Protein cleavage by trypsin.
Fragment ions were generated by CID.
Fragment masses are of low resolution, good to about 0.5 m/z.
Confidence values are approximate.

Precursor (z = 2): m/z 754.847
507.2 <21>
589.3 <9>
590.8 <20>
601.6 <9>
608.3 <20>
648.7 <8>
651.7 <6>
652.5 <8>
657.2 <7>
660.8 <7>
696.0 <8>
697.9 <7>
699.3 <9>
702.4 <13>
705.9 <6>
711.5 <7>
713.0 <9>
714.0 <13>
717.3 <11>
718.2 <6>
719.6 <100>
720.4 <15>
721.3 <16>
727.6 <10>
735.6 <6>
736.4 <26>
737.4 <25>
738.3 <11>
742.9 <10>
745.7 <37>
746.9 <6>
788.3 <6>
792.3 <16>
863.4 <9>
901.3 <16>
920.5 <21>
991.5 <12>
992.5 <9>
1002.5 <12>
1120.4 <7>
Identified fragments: {"507.2": "y5", "608.3": "y6 +T", "721.3": "y7 +I", "792.3": "y8 +A", "863.4": "y9 +A", "920.5": "y10 +G", "991.5": "y11 +A", "1120.4": "y12 +E", "660.8": "y14 2+ +AE", "589.3": "b6", "717.3": "b8 +GA", "788.3": "b9 +A", "901.3": "b10 +I", "1002.5": "b11 +T", "699.3": "b8-H2O", "745.7": "p-H2O 2+", "718.2": "b8 13C", "992.5": "y11 13C"}
Putative peptide: TSAEEAGAAITGMDGK
Reliability: secure, 99%
Modifications: none
Share of listed intensity explained: 42%
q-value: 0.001
Precursor neutral mass: 1507.679 Da